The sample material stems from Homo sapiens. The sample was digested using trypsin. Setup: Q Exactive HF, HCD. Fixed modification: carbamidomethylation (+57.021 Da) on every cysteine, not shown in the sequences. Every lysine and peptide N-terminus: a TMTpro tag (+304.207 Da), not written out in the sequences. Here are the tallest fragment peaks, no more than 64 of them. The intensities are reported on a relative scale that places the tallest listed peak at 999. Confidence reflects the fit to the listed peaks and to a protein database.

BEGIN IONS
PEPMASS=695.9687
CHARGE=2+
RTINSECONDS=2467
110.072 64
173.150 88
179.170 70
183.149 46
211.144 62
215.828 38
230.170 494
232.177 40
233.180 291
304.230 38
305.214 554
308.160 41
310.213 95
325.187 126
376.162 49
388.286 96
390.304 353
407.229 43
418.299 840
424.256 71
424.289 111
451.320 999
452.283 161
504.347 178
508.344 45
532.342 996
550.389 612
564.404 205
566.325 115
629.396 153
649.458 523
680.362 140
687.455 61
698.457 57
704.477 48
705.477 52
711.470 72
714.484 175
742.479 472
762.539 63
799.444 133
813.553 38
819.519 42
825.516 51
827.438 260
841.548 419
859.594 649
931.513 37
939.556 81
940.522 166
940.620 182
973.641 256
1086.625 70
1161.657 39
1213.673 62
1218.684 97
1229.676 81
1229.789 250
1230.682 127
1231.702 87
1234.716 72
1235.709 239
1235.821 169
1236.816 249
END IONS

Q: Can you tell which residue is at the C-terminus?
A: That is lysine (K).

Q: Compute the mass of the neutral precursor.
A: Using (m/z − 1.00728) × 2, the mass is 1389.923 Da.

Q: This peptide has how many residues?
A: It contains 7 residues.

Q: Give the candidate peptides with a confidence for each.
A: LNPIVVK - confident

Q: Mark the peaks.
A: 183.149 int PI-CO, 211.144 int PI, 305.214 tag ion, 310.213 int PIV, 325.187 int NPI, 390.304 a1+, 418.299 b1+, 424.256 int NPIV, 451.320 y1+, 504.347 a2+, 532.342 b2+, 550.389 y2+, 629.396 b3+, 649.458 y3+, 687.455 parent-NH3++, 714.484 a4+, 742.479 b4+, 762.539 y4+, 813.553 a5+, 841.548 b5+, 859.594 y5+, 940.620 b6+, 973.641 y6+